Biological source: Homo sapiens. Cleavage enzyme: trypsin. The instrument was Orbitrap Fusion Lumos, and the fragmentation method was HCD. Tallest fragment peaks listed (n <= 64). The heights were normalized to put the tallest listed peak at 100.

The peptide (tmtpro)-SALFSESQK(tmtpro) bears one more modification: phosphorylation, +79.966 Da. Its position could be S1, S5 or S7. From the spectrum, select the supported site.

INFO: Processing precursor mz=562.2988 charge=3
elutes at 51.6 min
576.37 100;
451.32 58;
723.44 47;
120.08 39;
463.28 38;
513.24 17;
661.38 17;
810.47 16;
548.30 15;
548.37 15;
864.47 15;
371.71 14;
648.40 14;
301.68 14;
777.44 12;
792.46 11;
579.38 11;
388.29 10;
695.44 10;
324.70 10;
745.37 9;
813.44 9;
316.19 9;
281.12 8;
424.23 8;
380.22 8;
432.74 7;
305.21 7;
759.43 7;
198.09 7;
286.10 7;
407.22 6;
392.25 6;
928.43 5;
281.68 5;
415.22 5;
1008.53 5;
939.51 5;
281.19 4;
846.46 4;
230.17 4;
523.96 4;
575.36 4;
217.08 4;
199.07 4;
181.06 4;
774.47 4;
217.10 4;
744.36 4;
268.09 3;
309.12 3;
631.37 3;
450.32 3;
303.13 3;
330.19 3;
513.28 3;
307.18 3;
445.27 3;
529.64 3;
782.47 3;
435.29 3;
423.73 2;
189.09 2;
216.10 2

The modification is located at S7, i.e. (tmtpro)-SALFSES(ph)QK(tmtpro). Placement on S7 fits b5+ at 810.47 and b6+ at 939.51; placement on S5 does not. Judged by b2+ at 463.28, b3+ at 576.37 and b4+ at 723.44, the fit is to S7 and not to S1.

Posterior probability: 99%
Peak annotations: 120.08: immonium F | 189.09: internal SE-CO | 199.07: internal SE-H2O | 217.08: internal SE | 281.68: y2-NH3++ | 305.21: intact tag | 324.70: y3-H3PO4++ | 392.25: b1+ | 432.74: y5-H3PO4++ | 435.29: a2+ | 445.27: b2-H2O+ | 451.32: y1+ | 463.28: b2+ | 529.64: prec-H3PO4+++ | 548.37: a3+ | 576.37: b3+ | 579.38: y2+ | 648.40: y3-H3PO4+ | 695.44: a4+ | 723.44: b4+ | 777.44: y4-H3PO4+ | 782.47: a5+ | 792.46: b5-H2O+ | 810.47: b5+ | 864.47: y5-H3PO4+ | 939.51: b6+ | 1008.53: b7-H3PO4+